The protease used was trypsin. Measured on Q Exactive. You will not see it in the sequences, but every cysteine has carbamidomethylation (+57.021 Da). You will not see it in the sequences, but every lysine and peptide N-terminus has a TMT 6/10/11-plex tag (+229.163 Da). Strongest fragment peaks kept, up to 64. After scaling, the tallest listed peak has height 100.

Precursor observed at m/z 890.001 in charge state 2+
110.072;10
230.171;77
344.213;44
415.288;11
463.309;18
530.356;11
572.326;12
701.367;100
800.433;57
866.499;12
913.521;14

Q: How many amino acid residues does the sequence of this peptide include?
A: 12 residues.

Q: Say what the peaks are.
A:
cleaved tag	230.17
b1	344.21
a2	415.29
y2	463.31
b3	572.33
b4	701.37
b5	800.43
y6	866.50
b6	913.52

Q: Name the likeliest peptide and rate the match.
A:
#1 NVEEVIAQGFSK (0.99)

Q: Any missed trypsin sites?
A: No site was missed.

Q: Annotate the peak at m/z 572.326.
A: Assignment for m/z 572.326: b3, i.e. the first 3 residues (NVE), charge 1+.

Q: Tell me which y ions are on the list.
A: y2 and y6.